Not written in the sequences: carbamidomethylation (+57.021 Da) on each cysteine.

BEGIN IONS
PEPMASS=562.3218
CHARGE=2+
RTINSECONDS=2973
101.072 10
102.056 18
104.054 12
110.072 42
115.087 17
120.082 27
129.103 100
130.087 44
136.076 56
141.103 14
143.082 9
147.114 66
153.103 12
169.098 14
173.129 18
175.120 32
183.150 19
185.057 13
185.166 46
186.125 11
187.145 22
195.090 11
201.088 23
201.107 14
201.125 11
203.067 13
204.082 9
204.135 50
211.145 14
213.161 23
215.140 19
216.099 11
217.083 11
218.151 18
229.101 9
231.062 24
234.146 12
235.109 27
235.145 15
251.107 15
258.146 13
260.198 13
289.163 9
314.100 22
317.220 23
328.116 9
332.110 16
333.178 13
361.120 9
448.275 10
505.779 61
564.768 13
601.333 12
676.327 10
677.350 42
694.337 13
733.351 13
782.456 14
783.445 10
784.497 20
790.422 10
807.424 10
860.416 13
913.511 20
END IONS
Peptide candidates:
  LPMNHTILGK (confident)
Modifications: none
Elemental formula: C50H86N14O13S
Error: +6.3 ppm
Matched intensity: 37%
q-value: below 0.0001
Protein: 26S proteasome regulatory subunit RPN8 (RPN8, A0A1D8PNA8)
Position in protein: 228-237
Protein's organism: Candida albicans
Stretches of unproven order: N4-T6
Ion assignments: y1-H2O = 129.10, y1 = 147.11, y9++ = 505.78, y2 = 204.14, y1-NH3 = 130.09, immonium H = 110.07, y3 = 317.22, a2 = 183.15, b2 = 211.15, y7 = 782.46, b6 = 694.34, immonium M = 104.05, y2-H2O = 186.13, b6-H2O = 676.33, b7 = 807.42

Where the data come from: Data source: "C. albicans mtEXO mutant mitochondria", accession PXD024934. This sample is of Candida albicans origin. Sample conditions: material: isolated mitochondria; extract: FASP trypsin digest. The peptides result from digestion with trypsin. Run on LTQ Orbitrap Elite, fragmented with HCD.